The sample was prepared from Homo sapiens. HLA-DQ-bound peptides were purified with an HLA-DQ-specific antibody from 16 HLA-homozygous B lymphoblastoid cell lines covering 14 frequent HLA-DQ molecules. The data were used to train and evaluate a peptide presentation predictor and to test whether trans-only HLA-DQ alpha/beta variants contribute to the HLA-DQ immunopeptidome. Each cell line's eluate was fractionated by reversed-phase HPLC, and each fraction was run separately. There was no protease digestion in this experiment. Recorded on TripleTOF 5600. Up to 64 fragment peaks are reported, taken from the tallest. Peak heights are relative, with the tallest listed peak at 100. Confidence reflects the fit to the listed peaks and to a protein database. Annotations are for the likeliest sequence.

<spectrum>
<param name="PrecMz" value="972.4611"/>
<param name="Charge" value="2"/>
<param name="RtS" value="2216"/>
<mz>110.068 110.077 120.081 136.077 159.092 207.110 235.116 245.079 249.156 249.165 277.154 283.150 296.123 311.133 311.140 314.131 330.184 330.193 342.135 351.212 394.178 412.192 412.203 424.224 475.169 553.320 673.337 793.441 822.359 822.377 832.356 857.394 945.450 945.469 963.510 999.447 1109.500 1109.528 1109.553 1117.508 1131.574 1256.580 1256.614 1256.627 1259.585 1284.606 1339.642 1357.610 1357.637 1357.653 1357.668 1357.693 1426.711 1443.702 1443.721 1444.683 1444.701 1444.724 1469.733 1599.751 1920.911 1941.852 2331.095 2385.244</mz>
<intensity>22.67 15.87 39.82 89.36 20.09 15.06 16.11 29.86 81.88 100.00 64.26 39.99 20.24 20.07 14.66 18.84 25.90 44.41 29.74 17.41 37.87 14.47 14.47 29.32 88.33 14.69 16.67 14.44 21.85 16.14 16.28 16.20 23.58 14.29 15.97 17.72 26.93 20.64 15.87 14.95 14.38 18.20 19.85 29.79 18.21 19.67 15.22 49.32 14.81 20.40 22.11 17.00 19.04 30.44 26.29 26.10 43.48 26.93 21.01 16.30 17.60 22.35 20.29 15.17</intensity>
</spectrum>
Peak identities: y4 = 475.169; y7 = 822.359; y10 = 1109.500; y11 = 1256.580; y12 = 1357.637; b2 = 277.154; b3 = 424.224; b10 = 1259.585; b12 = 1469.733; y2-H2O = 245.079; y12-H2O = 1339.642; a2 = 249.156; int. FYT-H2O = 394.178; int. FYT = 412.192; immonium F = 120.081; immonium Y = 136.077
Sequence: YIFYTFSTVHPIPDED
Confidence: 99%
Modifications: none | Chemical formula: C93H126N18O28 | Calculated mass: 1942.8989 Da | Precursor mass error: +4.5 ppm | Explained intensity: 36% | Bonds covered: 8 of 15 | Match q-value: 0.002 | Protein match: CD44 antigen (CD44, P16070) | Location: 193-208 | Organism: Homo sapiens | Residues the ladder does not order: Y1-I2, S7-V9, P11-I12, P13-D16